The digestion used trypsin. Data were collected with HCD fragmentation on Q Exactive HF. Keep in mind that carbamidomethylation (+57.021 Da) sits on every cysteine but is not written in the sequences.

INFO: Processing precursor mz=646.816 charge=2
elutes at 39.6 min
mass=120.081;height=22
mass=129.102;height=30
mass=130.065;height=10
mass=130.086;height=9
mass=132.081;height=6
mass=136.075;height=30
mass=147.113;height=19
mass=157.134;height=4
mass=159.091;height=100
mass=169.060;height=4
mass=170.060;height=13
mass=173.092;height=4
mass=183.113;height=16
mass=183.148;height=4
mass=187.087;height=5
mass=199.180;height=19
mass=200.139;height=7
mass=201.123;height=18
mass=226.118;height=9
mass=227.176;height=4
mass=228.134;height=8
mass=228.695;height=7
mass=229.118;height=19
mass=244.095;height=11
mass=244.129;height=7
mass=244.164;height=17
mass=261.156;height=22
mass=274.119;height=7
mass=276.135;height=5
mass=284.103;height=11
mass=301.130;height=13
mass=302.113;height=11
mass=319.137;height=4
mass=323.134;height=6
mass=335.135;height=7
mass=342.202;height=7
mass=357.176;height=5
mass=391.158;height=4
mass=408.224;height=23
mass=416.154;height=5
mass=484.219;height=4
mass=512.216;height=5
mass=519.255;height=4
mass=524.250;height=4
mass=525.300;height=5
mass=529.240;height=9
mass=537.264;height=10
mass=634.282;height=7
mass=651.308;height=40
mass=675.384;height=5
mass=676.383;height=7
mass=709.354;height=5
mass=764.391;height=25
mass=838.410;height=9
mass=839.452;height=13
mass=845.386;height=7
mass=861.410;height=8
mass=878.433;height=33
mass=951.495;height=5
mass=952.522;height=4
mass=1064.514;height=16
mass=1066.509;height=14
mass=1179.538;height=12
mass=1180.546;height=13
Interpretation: LDWNINEFNK [near certain, 99%]
Modifications: none
Elemental formula: C59H85N15O18
Theoretical neutral mass: 1291.6197 Da
Matched intensity: 65%
Bond coverage: 9 of 9
Measured neutral mass: 1291.617 Da
Fragment assignments: 159.091 -> W immonium; 651.308 -> y5; 878.433 -> y7; 129.102 -> y1-H2O; 764.391 -> y6; 408.224 -> y3; 120.081 -> F immonium; 261.156 -> y2; 229.118 -> b2; 147.113 -> y1; 201.123 -> a2; 1064.514 -> y8; 301.130 -> int WN; 1180.546 -> y9 13C; 1179.538 -> y9; 302.113 -> int DW; 537.264 -> y4; 529.240 -> b4; 130.086 -> y1-NH3; 228.134 -> int NI; 861.410 -> y7-NH3; 200.139 -> int NI-CO; 274.119 -> int DW-CO; 244.129 -> y2-NH3; 634.282 -> y5-NH3; 416.154 -> int DWN; 357.176 -> int INE; 512.216 -> b4-NH3; 524.250 -> y8-NH3++; 519.255 -> y4-H2O; 391.158 -> int NEF